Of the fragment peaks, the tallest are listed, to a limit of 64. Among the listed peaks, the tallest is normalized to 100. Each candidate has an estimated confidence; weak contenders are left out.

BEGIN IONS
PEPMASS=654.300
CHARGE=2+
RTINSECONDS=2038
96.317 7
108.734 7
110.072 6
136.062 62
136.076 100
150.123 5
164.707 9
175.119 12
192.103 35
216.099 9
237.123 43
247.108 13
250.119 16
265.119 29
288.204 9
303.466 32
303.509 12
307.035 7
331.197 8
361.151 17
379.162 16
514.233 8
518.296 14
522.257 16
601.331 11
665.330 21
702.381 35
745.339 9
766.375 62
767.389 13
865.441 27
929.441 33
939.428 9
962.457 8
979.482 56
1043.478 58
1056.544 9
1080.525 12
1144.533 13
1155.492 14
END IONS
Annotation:
mz,ion
175.119,y1 +R
288.204,y2 +L
518.296,y4 +ET
665.330,y5 +M(+15.99)
766.375,y6 +T
929.441,y7 +Y
1043.478,y8 +N
1144.533,y9 +T
265.119,b2 +YT
379.162,b3 +N
601.331,y5-64
702.381,y6-64
865.441,y7-64
979.482,y8-64
247.108,b2-18
361.151,b3-18
237.123,a2
216.099,int TN
136.076,immonium Y
Candidate sequences:
#1 YTNYTM(+15.99)ETLR - 0.99
Monoisotopic mass: 1306.5864 Da
Backbone bonds with an ion: 8 of 9
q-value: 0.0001

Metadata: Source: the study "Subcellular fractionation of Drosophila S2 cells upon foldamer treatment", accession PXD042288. Sampled organism(s): Drosophila melanogaster. Experimental condition: material: cultured cells; medium: Schneider's Drosophila medium; time: 48 h. Proteins were cut into peptides with trypsin. The fragmentation method was HCD, and the measurements were made on Q Exactive HF.